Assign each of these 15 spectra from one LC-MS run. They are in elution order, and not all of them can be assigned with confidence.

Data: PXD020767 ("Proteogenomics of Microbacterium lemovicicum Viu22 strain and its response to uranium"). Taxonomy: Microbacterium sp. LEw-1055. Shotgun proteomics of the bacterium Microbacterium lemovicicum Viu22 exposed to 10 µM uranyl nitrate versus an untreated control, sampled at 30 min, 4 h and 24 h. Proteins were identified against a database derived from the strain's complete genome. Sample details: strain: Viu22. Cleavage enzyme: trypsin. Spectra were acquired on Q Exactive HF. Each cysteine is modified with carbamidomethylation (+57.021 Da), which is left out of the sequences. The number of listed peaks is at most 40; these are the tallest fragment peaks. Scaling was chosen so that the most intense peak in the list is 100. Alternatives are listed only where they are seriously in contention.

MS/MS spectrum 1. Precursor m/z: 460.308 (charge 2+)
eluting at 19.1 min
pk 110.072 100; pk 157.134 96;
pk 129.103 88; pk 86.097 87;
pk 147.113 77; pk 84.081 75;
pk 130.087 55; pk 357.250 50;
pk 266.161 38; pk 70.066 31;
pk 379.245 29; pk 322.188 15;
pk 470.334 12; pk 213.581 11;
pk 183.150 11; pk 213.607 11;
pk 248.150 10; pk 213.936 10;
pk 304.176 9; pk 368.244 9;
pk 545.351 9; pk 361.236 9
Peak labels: 110.072 immonium H | 157.134 a2 | 129.103 y1-H2O | 86.097 immonium L/I | 147.113 y1 | 84.081 immonium K-NH3 | 130.087 y1-NH3 | 357.250 y3 | 266.161 int(HK) | 70.066 immonium P | 379.245 int(IHK) | 322.188 b3 | 470.334 y4 | 304.176 b3-H2O | 368.244 y6++ | 545.351 b5-H2O
Proposed peptide: AIHKLPLK (confidence 99%)
Backbone bonds with an ion: 5 of 7

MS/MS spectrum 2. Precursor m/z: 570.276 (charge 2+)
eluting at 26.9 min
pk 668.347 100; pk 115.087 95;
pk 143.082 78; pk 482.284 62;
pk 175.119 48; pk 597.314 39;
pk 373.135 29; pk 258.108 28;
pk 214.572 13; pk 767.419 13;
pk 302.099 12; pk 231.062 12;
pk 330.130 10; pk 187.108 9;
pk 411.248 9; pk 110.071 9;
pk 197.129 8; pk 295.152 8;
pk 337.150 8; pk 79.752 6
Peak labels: 668.347 y6 | 115.087 a2 | 143.082 b2 | 482.284 y4 | 175.119 y1 | 597.314 y5 | 373.135 b4 | 258.108 b3 | 767.419 y7 | 302.099 int(ADD) | 231.062 int(DD) | 330.130 int(DDV) | 411.248 y3 | 110.071 immonium H | 295.152 y2-NH3
Proposed peptide: AADDVADAVHR (confidence 99%)
Backbone bonds with an ion: 8 of 10

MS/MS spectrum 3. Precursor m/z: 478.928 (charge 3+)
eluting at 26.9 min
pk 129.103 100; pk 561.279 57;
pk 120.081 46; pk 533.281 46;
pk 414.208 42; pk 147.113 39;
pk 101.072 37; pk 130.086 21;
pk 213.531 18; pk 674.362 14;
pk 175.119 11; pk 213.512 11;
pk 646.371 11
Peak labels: 129.103 y1-H2O | 561.279 b5 | 120.081 immonium F | 533.281 a5 | 414.208 b4 | 147.113 y1 | 101.072 immonium Q | 130.086 y1-NH3 | 674.362 b6 | 646.371 a6
Proposed peptide: RAEGFLQSGDKVK (confidence 90%)
Backbone bonds with an ion: 4 of 12

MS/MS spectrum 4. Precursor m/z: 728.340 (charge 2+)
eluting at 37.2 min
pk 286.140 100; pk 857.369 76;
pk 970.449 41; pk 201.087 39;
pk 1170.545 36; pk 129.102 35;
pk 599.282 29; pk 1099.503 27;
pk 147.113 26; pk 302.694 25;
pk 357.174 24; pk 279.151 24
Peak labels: 286.140 b3 | 857.369 y7 | 970.449 y8 | 201.087 int(AE) | 1170.545 y10 | 599.282 y5 | 1099.503 y9 | 357.174 b4
Proposed peptide: ADVAELEETGHER (confidence 90%)
Backbone bonds with an ion: 5 of 12

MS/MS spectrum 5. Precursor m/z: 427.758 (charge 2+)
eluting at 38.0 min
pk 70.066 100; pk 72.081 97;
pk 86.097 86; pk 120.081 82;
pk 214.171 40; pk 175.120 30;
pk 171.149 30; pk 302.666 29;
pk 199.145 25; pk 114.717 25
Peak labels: 70.066 immonium P | 72.081 immonium V | 86.097 immonium L/I | 175.120 y1 | 171.149 a2 | 199.145 b2
Proposed peptide: VVEPAALR (confidence 85%)
Backbone bonds with an ion: 2 of 7

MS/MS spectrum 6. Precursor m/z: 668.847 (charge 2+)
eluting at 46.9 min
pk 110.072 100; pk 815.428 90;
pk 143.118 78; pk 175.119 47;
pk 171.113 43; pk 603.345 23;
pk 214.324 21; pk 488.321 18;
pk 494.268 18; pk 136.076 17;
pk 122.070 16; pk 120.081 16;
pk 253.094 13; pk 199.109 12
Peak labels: 110.072 immonium H | 815.428 y7 | 143.118 a2 | 175.119 y1 | 171.113 b2 | 603.345 y5 | 488.321 y4 | 253.094 int(DH)
Proposed peptide: GIVDHPDDVTIR (confidence 90%)
Backbone bonds with an ion: 5 of 11

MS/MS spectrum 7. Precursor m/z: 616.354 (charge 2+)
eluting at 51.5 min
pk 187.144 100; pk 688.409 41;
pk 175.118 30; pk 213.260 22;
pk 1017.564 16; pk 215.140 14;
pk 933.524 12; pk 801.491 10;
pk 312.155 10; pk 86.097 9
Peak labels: 187.144 a2 | 688.409 y7 | 175.118 y1 | 1017.564 y10 | 215.140 b2 | 801.491 y8 | 312.155 b3-H2O | 86.097 immonium L/I
Proposed peptide: TLDTLGSLAGKR (confidence 90%)
Backbone bonds with an ion: 4 of 11

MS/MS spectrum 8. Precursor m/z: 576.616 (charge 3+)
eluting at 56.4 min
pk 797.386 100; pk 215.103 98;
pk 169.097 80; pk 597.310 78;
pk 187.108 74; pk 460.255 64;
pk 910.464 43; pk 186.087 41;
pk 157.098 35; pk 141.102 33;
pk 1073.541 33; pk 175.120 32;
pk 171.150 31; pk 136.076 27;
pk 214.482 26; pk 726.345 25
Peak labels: 797.386 y7 | 215.103 b2 | 169.097 int(PA) | 597.310 y5 | 187.108 a2 | 460.255 y4 | 910.464 y8 | 186.087 int(GQ) | 157.098 int(GV) | 141.102 int(PA-CO) | 1073.541 y9 | 175.120 y1 | 136.076 immonium Y | 726.345 y6
Proposed peptide: VDSPAGQYLAEHGVER (confidence 99%)
Backbone bonds with an ion: 8 of 15

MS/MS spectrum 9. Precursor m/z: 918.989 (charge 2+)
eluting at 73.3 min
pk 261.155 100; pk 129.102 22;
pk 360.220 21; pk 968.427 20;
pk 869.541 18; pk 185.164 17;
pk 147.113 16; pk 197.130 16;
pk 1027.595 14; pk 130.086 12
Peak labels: 261.155 y3 | 129.102 y1-H2O | 360.220 y4 | 968.427 b9 | 869.541 y9 | 185.164 a2 | 147.113 y1 | 1027.595 y11 | 130.086 y1-NH3
Proposed peptide: IVDDTHEGTPVLSLVGGK (confidence 90%)
Backbone bonds with an ion: 5 of 17

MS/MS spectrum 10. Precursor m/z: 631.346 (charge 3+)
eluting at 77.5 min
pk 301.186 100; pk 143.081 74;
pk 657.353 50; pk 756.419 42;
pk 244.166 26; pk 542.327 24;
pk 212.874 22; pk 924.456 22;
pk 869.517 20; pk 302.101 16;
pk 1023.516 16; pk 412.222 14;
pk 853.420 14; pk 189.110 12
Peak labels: 301.186 y3 | 143.081 b2 | 657.353 y6 | 756.419 y7 | 244.166 y2 | 542.327 y5 | 924.456 b10 | 869.517 y8 | 1023.516 b11 | 412.222 y4-NH3 | 853.420 b9
Proposed peptide: AADDAGRPVAVLVDLQGPK (confidence 99%)
Backbone bonds with an ion: 9 of 18

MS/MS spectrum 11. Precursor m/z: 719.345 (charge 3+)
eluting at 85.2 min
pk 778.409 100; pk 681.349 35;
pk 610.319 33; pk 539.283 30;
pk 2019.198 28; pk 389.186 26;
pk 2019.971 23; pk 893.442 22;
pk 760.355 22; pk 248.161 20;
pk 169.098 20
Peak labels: 778.409 y8 | 610.319 y6 | 539.283 y5 | 389.186 b3 | 893.442 y9 | 760.355 b6 | 248.161 y2 | 169.098 int(PA)
Proposed peptide: MKELEELNFEDPAASGFTK (confidence 90%)
Backbone bonds with an ion: 7 of 18

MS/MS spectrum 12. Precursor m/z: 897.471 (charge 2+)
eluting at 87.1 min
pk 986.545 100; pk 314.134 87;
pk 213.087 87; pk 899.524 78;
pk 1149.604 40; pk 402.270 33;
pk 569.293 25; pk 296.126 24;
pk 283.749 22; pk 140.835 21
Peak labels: 986.545 y10 | 314.134 int(PDT) | 213.087 int(PD) | 899.524 y9 | 1149.604 y11 | 402.270 y4 | 569.293 int(PTEAVA) | 296.126 int(PDT-H2O)
Proposed peptide: IAPDTFYSPTEAVAIAK (confidence 90%)
Backbone bonds with an ion: 4 of 16

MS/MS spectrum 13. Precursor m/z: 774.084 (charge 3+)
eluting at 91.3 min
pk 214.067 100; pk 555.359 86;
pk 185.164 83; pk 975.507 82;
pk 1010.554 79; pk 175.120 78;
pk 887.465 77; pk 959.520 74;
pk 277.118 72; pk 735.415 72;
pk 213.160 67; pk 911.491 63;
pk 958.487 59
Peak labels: 555.359 y5 | 185.164 int(VI-CO) | 975.507 y9 | 175.120 y1 | 959.520 y18-NH3++ | 735.415 b7 | 213.160 int(VI) | 911.491 y17++ | 958.487 b19-H2O++
Proposed peptide: GITNLHVPSDVIVDASM(ox)PALVR (confidence 60%)

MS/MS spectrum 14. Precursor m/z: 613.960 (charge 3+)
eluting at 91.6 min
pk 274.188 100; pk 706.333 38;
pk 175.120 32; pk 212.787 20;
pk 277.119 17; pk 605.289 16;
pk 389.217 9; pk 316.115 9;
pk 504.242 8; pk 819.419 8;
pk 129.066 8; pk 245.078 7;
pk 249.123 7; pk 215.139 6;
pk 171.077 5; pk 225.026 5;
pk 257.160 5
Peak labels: 274.188 y2 | 706.333 y6 | 175.120 y1 | 277.119 int(FE) | 605.289 y5 | 389.217 y3 | 316.115 int(DEA) | 504.242 y4 | 819.419 y7 | 129.066 b2 | 245.078 int(DE) | 249.123 int(FE-CO) | 215.139 int(IT) | 257.160 y2-NH3
Proposed peptide: GASTDEAIFEITTDDVR (confidence 99%)
Backbone bonds with an ion: 8 of 16

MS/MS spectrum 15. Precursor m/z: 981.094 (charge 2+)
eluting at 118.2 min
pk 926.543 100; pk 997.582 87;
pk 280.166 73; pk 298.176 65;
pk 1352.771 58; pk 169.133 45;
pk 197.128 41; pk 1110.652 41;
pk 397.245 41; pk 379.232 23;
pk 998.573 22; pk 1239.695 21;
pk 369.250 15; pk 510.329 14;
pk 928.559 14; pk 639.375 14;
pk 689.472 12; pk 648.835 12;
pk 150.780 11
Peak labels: 926.543 y8 | 997.582 y9 | 280.166 int(PVT-H2O) | 298.176 int(PVT) | 1352.771 y12 | 169.133 int(VP-CO) | 197.128 int(VP) | 1110.652 y10 | 397.245 int(VPVT) | 1239.695 y11 | 510.329 b5
Proposed peptide: LVPVTVIEIAPNLVTQVR (confidence 90%)
Backbone bonds with an ion: 6 of 17